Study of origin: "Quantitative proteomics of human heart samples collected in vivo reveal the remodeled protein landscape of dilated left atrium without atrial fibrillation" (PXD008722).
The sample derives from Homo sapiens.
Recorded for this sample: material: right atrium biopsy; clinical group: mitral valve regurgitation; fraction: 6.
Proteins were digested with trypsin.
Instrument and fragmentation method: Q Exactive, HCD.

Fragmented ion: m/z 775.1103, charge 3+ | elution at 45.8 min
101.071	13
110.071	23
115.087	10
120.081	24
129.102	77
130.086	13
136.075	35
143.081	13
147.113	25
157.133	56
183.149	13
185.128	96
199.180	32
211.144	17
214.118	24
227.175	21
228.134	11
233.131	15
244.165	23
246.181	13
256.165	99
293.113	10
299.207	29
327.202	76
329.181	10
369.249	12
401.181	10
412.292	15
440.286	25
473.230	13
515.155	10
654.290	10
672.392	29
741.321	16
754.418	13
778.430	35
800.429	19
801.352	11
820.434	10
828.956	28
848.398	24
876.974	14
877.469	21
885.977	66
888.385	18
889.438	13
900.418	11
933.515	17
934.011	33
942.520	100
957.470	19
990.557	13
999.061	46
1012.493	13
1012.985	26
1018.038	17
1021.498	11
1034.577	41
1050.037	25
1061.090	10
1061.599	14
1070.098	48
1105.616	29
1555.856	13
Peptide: IAAAILNTPDLRKQW[Oxidation]LQEVK - moderate
Neutral mass: 2322.309 Da
Explained peaks: 147.113 (y1), 246.181 (y2), 672.392 (y10++), 1555.856 (y12), 778.430 (y12++), 828.956 (y13++), 885.977 (y14++), 942.520 (y15++), 999.061 (y16++), 1034.577 (y17++), 1070.098 (y18++), 1105.616 (y19++), 185.128 (b2), 256.165 (b3), 327.202 (b4), 440.286 (b5), 129.102 (y1-H2O), 130.086 (y1-NH3), 800.429 (y6-H2O), 876.974 (y14-H2O++), 877.469 (y14-NH3++), 933.515 (y15-H2O++), 934.011 (y15-NH3++), 1061.090 (y18-H2O++), 157.133 (a2), 299.207 (a4), 412.292 (a5), 115.087 (int AA-CO), 143.081 (int AA), 199.180 (int IL-CO), 214.118 (int AAA), 227.175 (int IL), 228.134 (int LN), 329.181 (int LNT), 369.249 (int AAIL), 101.071 (imm. Q), 1061.599 (y18-H2O++ isotope)